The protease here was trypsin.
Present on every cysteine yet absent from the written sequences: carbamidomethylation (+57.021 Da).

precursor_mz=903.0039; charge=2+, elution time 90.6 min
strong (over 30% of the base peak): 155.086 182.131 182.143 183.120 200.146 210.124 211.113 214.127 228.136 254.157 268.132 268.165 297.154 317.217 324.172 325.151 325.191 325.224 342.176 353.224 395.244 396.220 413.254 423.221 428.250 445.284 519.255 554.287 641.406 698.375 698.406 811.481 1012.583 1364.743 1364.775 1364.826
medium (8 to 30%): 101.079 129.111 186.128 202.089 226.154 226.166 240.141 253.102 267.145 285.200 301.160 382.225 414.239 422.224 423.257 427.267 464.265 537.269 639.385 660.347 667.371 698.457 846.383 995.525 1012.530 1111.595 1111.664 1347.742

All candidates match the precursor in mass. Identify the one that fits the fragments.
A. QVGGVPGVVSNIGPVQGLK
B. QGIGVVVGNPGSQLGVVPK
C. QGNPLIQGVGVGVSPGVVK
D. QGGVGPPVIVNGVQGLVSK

(A)

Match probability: 99%
Peak annotations: 317.217 = y3 | 445.284 = y4 | 641.406 = y6 | 698.406 = y7 | 811.481 = y8 | 1012.583 = y10 | 1111.664 = y11 | 1364.775 = y14 | 228.136 = b2 | 342.176 = b4 | 427.267 = y4-H2O | 428.250 = y4-NH3 | 995.525 = y10-NH3 | 1347.742 = y14-NH3 | 210.124 = b2-H2O | 211.113 = b2-NH3 | 267.145 = b3-H2O | 268.132 = b3-NH3 | 324.172 = b4-H2O | 325.151 = b4-NH3 | 423.221 = b5-H2O | 200.146 = a2 | 268.165 = IGP internal | 325.191 = PVQ internal | 353.224 = VPGV internal | 414.239 = VSNI internal | 554.287 = PGVVSN internal